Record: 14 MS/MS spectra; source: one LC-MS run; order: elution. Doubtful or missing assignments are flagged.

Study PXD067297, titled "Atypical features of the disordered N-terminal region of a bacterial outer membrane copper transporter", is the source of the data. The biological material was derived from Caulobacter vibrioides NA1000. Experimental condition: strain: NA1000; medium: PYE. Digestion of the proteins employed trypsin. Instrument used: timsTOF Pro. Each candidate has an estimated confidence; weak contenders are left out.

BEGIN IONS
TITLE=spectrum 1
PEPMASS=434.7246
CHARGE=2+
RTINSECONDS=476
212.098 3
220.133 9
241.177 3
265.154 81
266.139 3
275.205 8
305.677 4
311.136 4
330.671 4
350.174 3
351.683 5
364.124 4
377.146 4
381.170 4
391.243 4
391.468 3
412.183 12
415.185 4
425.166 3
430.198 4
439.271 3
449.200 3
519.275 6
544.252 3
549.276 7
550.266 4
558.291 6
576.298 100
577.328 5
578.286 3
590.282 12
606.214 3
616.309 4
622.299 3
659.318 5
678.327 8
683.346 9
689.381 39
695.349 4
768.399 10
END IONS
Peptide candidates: not identified

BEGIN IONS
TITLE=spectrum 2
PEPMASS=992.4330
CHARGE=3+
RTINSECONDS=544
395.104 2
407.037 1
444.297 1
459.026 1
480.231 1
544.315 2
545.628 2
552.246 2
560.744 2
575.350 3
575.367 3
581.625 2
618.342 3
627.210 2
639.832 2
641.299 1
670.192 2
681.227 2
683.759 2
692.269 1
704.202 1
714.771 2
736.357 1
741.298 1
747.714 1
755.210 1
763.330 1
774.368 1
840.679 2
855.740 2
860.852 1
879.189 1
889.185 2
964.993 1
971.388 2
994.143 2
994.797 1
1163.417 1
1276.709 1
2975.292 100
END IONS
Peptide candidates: no peptide assigned

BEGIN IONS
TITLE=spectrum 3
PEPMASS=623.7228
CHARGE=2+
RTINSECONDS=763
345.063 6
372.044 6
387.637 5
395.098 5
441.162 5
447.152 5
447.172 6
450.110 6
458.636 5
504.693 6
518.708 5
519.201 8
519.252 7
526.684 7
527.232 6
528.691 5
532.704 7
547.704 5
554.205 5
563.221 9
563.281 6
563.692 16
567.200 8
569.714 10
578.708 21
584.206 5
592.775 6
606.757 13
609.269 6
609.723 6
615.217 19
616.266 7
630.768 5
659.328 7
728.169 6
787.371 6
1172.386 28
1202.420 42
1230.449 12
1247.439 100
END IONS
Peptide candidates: unknown

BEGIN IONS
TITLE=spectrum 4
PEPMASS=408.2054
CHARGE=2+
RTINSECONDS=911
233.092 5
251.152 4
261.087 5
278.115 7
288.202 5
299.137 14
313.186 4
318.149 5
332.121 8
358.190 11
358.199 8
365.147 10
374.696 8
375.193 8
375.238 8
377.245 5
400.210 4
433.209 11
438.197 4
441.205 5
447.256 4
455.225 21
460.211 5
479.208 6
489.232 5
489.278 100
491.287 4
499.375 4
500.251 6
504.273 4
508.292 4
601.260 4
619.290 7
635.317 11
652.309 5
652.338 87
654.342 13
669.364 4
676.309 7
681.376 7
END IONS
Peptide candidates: none found

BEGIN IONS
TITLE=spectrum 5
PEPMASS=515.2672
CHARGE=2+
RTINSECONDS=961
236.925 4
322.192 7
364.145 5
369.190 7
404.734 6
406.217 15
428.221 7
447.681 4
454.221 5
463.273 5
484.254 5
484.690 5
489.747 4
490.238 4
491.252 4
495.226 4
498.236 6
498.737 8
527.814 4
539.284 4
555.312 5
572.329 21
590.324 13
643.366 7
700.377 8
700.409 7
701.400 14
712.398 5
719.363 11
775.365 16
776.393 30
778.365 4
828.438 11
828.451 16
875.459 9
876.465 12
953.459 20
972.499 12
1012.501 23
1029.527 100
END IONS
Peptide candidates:
  GPVGETNSLR | 90%
Bond coverage: 5 of 9
Matched peaks: 590.324 y5+, 719.363 y6+, 776.393 y7+, 875.459 y8+, 972.499 y9+, 1029.527 precursor+

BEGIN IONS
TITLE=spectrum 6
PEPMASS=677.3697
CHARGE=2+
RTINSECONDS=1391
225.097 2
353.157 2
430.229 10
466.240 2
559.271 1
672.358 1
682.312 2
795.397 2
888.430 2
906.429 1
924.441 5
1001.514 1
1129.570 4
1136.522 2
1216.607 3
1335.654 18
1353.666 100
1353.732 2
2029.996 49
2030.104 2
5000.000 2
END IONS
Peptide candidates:
  WPASAAARLPDAK | 45%
Matched peaks: 430.229 y4+, 1353.732 precursor+

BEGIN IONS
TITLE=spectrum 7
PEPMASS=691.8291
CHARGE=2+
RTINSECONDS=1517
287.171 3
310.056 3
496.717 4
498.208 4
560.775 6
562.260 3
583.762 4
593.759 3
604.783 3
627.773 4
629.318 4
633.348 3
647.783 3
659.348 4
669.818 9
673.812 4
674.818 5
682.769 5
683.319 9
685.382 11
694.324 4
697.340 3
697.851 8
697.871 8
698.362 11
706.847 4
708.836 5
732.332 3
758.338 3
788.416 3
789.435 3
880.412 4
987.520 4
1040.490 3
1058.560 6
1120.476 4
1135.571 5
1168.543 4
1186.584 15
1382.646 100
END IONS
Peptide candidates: unidentified

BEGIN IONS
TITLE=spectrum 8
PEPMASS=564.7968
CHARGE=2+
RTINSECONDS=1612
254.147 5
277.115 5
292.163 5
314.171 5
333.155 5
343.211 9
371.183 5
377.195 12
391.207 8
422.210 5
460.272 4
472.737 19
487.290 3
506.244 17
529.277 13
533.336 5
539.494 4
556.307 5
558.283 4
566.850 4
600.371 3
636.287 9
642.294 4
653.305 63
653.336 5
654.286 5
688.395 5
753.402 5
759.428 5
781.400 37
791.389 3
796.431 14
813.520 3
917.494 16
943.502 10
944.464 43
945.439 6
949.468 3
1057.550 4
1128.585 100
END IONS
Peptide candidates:
  AIYKFEMAR | 98%
Bond coverage: 6 of 8
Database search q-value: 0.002
Protein's organism: Caulobacter vibrioides
Matched peaks: 292.163 internal YK, 377.195 y3+, 391.207 y6++, 472.737 y7++, 506.244 y4+, 529.277 y8++, 636.287 y5-NH3+, 653.305 y5+, 781.400 y6+, 944.464 y7+, 1057.550 y8+, 1128.585 precursor+
Another precursor seems to contribute: NAFLQPDPAR, 2+, precursor 564.79. Ions: 333.155 b3+, 343.211 y3+, 796.431 y7+, 943.502 y8+

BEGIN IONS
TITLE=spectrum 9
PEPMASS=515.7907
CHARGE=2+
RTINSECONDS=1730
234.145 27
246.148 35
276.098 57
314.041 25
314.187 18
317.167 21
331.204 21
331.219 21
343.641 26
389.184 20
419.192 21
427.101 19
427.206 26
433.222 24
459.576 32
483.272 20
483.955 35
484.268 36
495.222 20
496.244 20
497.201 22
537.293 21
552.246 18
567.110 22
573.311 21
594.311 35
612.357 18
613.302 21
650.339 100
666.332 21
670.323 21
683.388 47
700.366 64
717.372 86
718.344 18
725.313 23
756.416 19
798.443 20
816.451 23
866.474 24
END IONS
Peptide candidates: none found

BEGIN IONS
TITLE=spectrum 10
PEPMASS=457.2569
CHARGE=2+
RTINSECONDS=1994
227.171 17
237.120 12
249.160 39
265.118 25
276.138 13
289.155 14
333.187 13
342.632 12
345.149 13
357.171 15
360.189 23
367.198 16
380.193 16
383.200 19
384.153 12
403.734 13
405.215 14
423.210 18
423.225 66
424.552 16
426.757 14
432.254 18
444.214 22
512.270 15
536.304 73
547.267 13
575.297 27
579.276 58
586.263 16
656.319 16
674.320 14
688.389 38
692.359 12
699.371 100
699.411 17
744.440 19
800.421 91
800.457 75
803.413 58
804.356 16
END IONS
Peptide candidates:
  LTYIFEK | 80%
Matched peaks: 360.189 b3-H2O+, 405.215 y3-H2O+, 423.225 y3+, 536.304 y4+, 699.371 y5+, 800.421 y6+

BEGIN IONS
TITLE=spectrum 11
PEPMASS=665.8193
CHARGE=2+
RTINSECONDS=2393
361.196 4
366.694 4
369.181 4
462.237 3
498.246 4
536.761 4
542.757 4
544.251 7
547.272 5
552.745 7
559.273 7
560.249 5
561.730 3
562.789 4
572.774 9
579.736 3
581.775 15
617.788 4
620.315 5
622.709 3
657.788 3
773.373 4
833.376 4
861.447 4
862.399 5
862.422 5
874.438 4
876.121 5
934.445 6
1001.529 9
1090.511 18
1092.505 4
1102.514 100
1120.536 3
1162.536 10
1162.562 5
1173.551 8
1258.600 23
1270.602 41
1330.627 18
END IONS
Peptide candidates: no reliable match

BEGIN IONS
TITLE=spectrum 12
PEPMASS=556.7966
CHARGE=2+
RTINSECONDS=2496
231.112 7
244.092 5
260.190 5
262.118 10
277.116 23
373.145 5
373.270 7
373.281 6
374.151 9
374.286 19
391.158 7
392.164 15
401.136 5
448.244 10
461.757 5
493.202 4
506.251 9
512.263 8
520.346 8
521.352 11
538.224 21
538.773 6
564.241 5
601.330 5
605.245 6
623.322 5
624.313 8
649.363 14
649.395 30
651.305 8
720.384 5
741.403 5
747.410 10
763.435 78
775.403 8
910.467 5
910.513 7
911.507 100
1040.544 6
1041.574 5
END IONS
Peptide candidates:
  AFERSALYR | 50%
Matched peaks: 512.263 y8-H2O++, 747.410 a7+, 775.403 b7+
Another precursor seems to contribute: AEFNEFLLK, 2+, precursor 555.79. Ions: 373.281 y3+, 520.346 y4+, 649.395 y5+, 763.435 y6+

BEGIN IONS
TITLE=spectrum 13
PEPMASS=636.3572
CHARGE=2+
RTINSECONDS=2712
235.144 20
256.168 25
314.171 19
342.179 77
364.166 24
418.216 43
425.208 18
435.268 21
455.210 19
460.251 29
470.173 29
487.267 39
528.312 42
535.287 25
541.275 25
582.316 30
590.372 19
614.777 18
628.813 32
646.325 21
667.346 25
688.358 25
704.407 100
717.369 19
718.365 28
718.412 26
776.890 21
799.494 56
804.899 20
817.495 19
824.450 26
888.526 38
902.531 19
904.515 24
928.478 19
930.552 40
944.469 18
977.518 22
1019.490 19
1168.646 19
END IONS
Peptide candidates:
  NQVMPLLTSLR | 30%
Matched peaks: 342.179 b3+, 455.210 b4-H2O+, 799.494 y7+, 930.552 y8+

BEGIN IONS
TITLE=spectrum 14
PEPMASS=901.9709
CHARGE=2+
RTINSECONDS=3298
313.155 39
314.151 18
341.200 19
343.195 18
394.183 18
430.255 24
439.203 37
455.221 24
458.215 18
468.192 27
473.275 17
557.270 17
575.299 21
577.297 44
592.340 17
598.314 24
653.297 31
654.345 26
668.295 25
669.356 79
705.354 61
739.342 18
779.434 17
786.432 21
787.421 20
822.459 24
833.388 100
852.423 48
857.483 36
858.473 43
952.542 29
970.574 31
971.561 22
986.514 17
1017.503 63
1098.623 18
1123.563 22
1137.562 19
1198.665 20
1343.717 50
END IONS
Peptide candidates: no reliable match